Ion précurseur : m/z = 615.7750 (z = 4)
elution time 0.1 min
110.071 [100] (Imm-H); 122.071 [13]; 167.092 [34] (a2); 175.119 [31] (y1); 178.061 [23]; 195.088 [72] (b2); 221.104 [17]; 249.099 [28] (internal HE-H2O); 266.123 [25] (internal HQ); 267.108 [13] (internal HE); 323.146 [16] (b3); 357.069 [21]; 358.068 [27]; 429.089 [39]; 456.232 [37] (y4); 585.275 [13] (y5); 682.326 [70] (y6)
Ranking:
- GHQHQHQHQHEHEQPESGHR [probable, 90%]
Modified residues: none
Formula: C100H142N42O33
Precursor mass error: -0.6 ppm
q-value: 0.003
Observed mass: 2459.071 Da
Stretches of unproven order: G1-H2, H4-Q14, S17-H19

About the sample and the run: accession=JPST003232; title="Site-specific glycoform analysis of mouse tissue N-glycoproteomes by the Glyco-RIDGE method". The biological source of the sample is Mus musculus. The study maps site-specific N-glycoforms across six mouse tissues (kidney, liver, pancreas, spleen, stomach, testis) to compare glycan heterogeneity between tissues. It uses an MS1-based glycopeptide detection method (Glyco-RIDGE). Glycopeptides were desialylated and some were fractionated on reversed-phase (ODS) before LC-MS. Tissue proteins digested, glycopeptides enriched and desialylated (sialidase), optionally fractionated on ODS; analysed on monolithic column nanoLC with LTQ Orbitrap Velos, data-dependent HCD. Sample details: material: stomach. Protein cleavage by trypsin. The mass spectrometer used for acquisition was LTQ Orbitrap Velos.